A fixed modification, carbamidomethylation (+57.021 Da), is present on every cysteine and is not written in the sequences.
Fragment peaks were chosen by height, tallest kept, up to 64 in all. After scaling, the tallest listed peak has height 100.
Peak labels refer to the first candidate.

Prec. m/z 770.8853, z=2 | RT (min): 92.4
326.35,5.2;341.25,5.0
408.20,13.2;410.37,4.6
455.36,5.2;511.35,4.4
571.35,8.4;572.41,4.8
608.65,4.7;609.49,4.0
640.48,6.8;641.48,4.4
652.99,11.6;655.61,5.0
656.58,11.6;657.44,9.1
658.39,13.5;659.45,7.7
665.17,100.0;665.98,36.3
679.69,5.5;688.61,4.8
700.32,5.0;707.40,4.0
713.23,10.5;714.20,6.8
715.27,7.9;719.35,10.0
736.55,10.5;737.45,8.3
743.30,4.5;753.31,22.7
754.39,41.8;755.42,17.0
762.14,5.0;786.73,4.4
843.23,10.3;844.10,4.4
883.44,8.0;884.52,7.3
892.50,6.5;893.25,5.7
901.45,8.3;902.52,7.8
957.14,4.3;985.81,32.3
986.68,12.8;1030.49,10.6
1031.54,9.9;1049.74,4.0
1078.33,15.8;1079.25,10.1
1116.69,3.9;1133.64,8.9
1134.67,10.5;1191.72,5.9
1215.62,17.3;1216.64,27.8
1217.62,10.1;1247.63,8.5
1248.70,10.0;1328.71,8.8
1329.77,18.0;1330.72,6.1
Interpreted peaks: 408.20: y(4), 571.35: y(5), 658.39: y(6), 901.45: y(8), 1030.49: y(9), 1215.62: y(11), 1328.71: y(12), 665.17: y(12)(2+), 326.35: b(3), 511.35: b(5), 1133.64: b(10), 1247.63: b(12), 1116.69: b(10)-NH3, 762.14: parent-H2O(2+), 659.45: y(6)+i
Best match: IVLGQEQDSYGGKF
Posterior probability: 0.98
Alternative assignments: none found
Modified residues: none | Chemical formula: C69H105N17O23 | Explained intensity: 31% | Bonds covered: 8 of 13 | Protein match: Serum amyloid P-component (APCS, P02743) | Organism: Homo sapiens | Observed mass: 1539.756 Da | Termini: one end was not made by the enzyme | Order not fixed by the main ion series: I1-V2, G4-Q5, Q7-D8, K13-F14

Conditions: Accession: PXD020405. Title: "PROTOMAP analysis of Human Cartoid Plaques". Species sampled: Homo sapiens. Sample conditions: material: carotid atherosclerotic plaque tissue; clinical group: carotid atherosclerosis; method: SDS-PAGE in-gel tryptic digest, label-free LC-MS/MS; fraction: gel band 18. Proteins were cut into peptides with trypsin. Method used for fragmentation: CID. Fragment m/z values are accurate only to about 0.5.